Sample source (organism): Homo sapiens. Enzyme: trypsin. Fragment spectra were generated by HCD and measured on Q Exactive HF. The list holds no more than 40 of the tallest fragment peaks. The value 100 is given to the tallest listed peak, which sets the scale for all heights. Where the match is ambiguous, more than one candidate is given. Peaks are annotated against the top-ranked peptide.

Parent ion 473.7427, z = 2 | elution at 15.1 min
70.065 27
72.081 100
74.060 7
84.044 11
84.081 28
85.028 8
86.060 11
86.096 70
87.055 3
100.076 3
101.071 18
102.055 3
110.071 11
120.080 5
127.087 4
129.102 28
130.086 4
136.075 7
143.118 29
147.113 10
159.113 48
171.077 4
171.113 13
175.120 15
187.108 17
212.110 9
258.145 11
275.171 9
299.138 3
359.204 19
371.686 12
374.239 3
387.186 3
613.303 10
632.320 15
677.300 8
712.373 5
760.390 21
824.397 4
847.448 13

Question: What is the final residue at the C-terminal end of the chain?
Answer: R = arginine.

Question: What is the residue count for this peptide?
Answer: Its length is 8 residues.

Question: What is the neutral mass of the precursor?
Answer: In daltons, 945.471, from (m/z − 1.00728) × 2.

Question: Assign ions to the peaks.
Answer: 175.120 -> y1 +R; 359.204 -> y3 +PS; 632.320 -> y5 +C(cam)L; 760.390 -> y6 +Q; 187.108 -> b2 +SV; 371.686 -> y6-H2O²⁺; 159.113 -> a2; 70.065 -> Imm-P; 72.081 -> Imm-V; 84.044 -> Imm-Q-NH3; 86.096 -> Imm-L/I; 101.071 -> Imm-Q

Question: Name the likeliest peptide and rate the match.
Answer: {"SVQC(cam)LPSR": 0.95}

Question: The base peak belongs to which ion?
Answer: Ion Imm-V is the peak at m/z 72.081: the immonium ion of valine.

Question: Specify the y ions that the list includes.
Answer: y1, y3, y5 and y6.

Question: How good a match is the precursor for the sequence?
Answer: The theoretical value, m/z 473.7424, yields a relative error of +0.7 ppm.